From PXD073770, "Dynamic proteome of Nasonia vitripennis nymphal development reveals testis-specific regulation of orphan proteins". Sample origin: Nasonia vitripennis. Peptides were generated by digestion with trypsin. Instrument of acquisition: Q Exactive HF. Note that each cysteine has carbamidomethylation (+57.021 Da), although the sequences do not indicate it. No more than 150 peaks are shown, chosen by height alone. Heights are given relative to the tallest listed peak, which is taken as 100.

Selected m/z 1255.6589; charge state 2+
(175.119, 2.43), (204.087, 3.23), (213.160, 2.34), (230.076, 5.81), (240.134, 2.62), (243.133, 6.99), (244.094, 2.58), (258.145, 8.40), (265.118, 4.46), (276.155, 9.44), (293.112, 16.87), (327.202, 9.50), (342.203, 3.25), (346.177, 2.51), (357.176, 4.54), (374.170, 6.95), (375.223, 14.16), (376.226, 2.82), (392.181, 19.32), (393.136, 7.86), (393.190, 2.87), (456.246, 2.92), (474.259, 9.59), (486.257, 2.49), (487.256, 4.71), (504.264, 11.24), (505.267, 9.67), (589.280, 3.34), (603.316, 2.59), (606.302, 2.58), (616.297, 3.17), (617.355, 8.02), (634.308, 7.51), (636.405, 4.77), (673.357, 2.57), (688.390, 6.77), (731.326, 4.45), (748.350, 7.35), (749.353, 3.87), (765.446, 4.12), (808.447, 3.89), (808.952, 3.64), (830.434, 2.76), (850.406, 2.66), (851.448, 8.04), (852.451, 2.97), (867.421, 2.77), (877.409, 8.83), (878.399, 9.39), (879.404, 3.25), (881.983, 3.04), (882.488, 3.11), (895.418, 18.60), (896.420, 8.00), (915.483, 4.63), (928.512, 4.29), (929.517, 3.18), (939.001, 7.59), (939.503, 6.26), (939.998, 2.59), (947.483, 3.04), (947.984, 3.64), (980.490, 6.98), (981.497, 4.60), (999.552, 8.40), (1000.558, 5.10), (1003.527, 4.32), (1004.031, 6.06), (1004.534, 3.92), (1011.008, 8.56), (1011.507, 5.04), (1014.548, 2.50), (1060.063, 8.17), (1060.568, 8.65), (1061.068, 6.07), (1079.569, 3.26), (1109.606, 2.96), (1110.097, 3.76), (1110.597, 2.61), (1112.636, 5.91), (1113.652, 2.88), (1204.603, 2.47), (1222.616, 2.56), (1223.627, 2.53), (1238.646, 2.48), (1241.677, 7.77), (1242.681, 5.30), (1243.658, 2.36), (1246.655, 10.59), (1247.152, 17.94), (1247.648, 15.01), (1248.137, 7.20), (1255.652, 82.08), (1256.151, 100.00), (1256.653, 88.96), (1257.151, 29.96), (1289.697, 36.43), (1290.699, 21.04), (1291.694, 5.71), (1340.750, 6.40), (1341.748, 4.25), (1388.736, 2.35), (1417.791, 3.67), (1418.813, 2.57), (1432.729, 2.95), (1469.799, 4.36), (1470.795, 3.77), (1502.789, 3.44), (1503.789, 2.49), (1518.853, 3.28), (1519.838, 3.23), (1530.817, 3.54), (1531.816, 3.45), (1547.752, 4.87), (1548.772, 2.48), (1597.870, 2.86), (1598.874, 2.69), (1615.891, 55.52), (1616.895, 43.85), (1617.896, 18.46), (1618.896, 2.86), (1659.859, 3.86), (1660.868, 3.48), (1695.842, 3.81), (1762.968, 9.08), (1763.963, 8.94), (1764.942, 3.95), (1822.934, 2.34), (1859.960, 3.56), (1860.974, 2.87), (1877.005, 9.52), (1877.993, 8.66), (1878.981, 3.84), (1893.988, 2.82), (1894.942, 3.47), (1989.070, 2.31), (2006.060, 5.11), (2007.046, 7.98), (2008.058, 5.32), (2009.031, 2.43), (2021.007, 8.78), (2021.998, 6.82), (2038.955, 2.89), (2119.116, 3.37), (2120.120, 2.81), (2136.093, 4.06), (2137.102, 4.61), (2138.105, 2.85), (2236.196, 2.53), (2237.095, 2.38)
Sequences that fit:
  EYVLENFPTKPLVEYALEVEK (secure, 99%)
Modified residues: none; Chemical formula: C118H180N24O36; Precursor error: +1.6 ppm; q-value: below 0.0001; From protein: ATP-citrate synthase (100119651, A0A7M7H182); Residues: 979-999; Taxon: Nasonia vitripennis; Residues the ladder does not order: E1-Y2, P11-L12, E20-K21
Interpreted peaks:
mz,ion
276.155,y2
375.223,y3
504.264,y4
617.355,y5
688.390,y6
851.448,y7
980.490,y8
1079.569,y9
1289.697,y11
1417.791,y12
1518.853,y13
1615.891,y14
808.447,y14++
1762.968,y15
881.983,y15++
1877.005,y16
939.001,y16++
2006.060,y17
1003.527,y17++
2119.116,y18
1060.063,y18++
1109.606,y19++
293.112,b2
392.181,b3
634.308,b5
748.350,b6
895.418,b7
1530.817,b13
1659.859,b14
830.434,b14++
1822.934,b15
947.483,b16++
2007.046,b17
1004.031,b17++
2136.093,b18
258.145,y2-H2O
486.257,y4-H2O
1597.870,y14-H2O
1859.960,y16-NH3
374.170,b3-H2O
487.256,b4-H2O
616.297,b5-H2O
731.326,b6-NH3
877.409,b7-H2O
878.399,b7-NH3
265.118,a2
867.421,a7
1246.655,precursor-H2O++
1247.152,precursor-NH3++
1255.652,precursor++
213.160,internal VL
243.133,internal LE
244.094,internal EN
327.202,internal PTK
342.203,internal VLE
346.177,internal FPT
357.176,internal LEN
456.246,internal VLEN
505.267,internal YVLE
636.405,internal PTKPLV
673.357,internal PLVEYA
376.226,y3 isotope
749.353,b6 isotope
808.952,y14++ isotope
852.451,y7 isotope
879.404,b7-NH3 isotope
882.488,y15++ isotope
896.420,b7 isotope
939.503,y16++ isotope
939.998,y16++ 2nd isotope
947.984,b16++ isotope
981.497,y8 isotope
1004.534,b17++ isotope
1060.568,y18++ isotope
1061.068,y18++ 2nd isotope
1247.648,precursor-NH3++ isotope
1256.151,precursor++ isotope
1256.653,precursor++ 2nd isotope
1257.151,precursor++ 3rd isotope
1290.699,y11 isotope
1291.694,y11 2nd isotope
1531.816,b13 isotope
1598.874,y14-H2O isotope
1616.895,y14 isotope
1617.896,y14 2nd isotope
1618.896,y14 3rd isotope
1660.868,b14 isotope
1763.963,y15 isotope
1860.974,y16-NH3 isotope
1877.993,y16 isotope
1878.981,y16 2nd isotope
2008.058,b17 isotope
2120.120,y18 isotope
2137.102,b18 isotope
2138.105,b18 2nd isotope
Probably co-isolated: DNYVPEVSALEHDIIEVDPETK/2 at m/z 1256.61, with b2 230.076, y5 589.280, y15 1695.842, y18 2021.007, b18 2038.955